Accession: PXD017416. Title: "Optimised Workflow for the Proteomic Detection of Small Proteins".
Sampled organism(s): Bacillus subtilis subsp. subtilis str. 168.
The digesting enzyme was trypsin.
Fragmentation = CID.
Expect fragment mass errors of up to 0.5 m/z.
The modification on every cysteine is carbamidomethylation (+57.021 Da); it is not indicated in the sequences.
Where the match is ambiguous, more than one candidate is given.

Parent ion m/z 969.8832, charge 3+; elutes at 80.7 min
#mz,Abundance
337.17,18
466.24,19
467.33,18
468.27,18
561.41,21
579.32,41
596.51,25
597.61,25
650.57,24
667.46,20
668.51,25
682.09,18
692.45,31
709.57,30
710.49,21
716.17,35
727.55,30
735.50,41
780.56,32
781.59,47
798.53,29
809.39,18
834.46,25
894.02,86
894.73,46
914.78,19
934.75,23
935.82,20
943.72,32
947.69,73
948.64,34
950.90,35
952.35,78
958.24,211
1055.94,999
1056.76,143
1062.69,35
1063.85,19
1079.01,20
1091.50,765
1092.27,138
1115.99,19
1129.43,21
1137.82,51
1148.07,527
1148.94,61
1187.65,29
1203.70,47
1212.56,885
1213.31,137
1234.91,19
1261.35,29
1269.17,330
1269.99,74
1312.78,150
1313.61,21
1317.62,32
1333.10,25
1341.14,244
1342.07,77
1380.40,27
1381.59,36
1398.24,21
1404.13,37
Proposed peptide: LNGSIELAPLIGLADRIVDIVSTGQ(deam)TLK 90%
Calculated monoisotopic mass: 2906.6328 Da | Precursor mass error: -1.7 ppm | Cleavages seen: 11 of 27 | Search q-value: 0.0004 | Source protein: ATP phosphoribosyltransferase (hisG, O34520) | Protein positions: 138-165 | Species: Bacillus subtilis | Order not fixed by the main ion series: L1-N2, G3-S4, P9-I11, G12-V18, S22-K28
Annotation: 735.50 -> y7 | 834.46 -> y8 | 947.69 -> y9 | 1062.69 -> y10 | 894.02 -> y17++ | 1055.94 -> y20++ | 1091.50 -> y21++ | 1148.07 -> y22++ | 1212.56 -> y23++ | 1269.17 -> y24++ | 1341.14 -> y26++ | 727.55 -> b7 | 798.53 -> b8 | 948.64 -> y9 isotope | 1063.85 -> y10 isotope